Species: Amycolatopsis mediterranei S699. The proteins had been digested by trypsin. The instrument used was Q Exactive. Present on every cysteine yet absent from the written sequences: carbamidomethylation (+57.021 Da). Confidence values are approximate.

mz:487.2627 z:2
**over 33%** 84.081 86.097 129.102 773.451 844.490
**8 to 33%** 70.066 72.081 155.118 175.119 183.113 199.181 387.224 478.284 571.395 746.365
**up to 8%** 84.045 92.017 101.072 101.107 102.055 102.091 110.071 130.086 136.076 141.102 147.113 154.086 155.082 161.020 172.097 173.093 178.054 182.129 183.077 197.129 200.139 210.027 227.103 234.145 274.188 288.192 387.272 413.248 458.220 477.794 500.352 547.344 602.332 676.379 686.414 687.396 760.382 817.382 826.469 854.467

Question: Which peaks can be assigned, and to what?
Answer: 147.113 y1 +K, 234.145 y2 +S, 547.344 y5 +TLV, 676.379 y6 +E, 773.451 y7 +P, 387.224 y7(2+), 844.490 y8 +A, 129.102 y1-H2O, 130.086 y1-NH3, 826.469 y8-H2O, 183.077 b2-H2O, 102.055 a1, 173.093 a2, 70.066 Imm-P, 72.081 Imm-V, 84.045 Imm-E-H2O, 84.081 Imm-K-NH3, 86.097 Imm-L/I, 101.107 Imm-K

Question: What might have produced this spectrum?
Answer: EAPETLVSK
Assignment confidence: confident

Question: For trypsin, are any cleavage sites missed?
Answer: None present.